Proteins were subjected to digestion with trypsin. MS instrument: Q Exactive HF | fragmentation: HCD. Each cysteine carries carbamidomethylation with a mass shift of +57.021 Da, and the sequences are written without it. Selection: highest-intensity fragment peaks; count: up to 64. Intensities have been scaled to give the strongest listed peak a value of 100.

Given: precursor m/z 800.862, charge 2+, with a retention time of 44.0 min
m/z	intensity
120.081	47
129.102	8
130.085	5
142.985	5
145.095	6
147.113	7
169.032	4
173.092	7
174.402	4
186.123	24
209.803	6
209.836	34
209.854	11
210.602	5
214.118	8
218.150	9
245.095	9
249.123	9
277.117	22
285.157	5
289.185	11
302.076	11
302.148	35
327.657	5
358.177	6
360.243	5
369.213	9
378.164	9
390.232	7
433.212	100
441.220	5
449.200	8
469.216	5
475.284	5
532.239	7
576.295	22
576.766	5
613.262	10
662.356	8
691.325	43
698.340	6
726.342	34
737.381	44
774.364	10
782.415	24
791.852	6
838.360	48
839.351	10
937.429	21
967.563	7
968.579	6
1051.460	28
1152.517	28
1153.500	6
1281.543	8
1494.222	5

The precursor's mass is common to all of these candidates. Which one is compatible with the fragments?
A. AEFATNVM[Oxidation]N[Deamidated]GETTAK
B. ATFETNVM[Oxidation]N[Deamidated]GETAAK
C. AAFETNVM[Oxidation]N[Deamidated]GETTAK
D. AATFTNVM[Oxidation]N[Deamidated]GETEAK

ATFETNVM[Oxidation]N[Deamidated]GETAAK, choice B. For the b and y ions, the match counts are 2 for A, 15 for B, 2 for C and 3 for D.

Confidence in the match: 0.99
Peak identities: imm(F) (120.081) | y1-H2O (129.102) | y1-NH3 (130.085) | a2 (145.095) | y1 (147.113) | b2 (173.092) | NV-CO internal (186.123) | NV internal (214.118) | y2 (218.150) | TF internal (249.123) | FE internal (277.117) | y3 (289.185) | b3-H2O (302.148) | TFE internal (378.164) | y4 (390.232) | b4 (449.200) | y9^2+ (469.216) | b5-H2O (532.239) | y6 (576.295) | y11^2+ (576.766) | y7 (691.325) | y8-CH4SO (774.364) | precursor-H2O^2+ (791.852) | y8 (838.360) | y9 (937.429) | y10 (1051.460) | y11 (1152.517) | y12 (1281.543)